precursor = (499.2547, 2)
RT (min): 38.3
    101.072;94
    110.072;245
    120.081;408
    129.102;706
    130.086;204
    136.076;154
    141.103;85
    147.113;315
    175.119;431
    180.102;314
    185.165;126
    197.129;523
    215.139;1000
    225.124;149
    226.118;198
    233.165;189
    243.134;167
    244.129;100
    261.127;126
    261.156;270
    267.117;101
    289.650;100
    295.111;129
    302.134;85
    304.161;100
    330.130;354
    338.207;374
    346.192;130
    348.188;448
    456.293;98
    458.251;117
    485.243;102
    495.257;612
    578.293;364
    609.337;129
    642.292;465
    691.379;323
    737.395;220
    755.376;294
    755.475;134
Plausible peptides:
- ELLM(ox)FSNK 0.99
PTMs: oxidation on M4 | Theoretical neutral mass: 996.4950 Da | Explained intensity: 64% | Bond coverage: 6 of 7 | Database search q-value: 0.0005 | Organism: Homo sapiens | Order not shown by the fragments: E1-L2
Identified fragments: 147.113: y1 | 261.156: y2 | 348.188: y3 | 495.257: y4 | 642.292: y5 | 755.376: y6 | 243.134: b2 | 129.102: y1-18 | 130.086: y1-17 | 244.129: y2-17 | 578.293: y5-64 | 691.379: y6-64 | 225.124: b2-18 | 338.207: b3-18 | 485.243: b4-18 | 215.139: a2 | 261.127: internal-LM(ox) | 267.117: internal-M(ox)F-28 | 295.111: internal-M(ox)F | 120.081: F immonium

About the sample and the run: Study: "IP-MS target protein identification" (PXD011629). Sample details: material: SDS-PAGE gel band of immunoprecipitate; treatment: immunoprecipitation with monoclonal antibody; extract: antibody pull-down, in-gel digest. The sample was digested using trypsin. Fragmentation was done with HCD.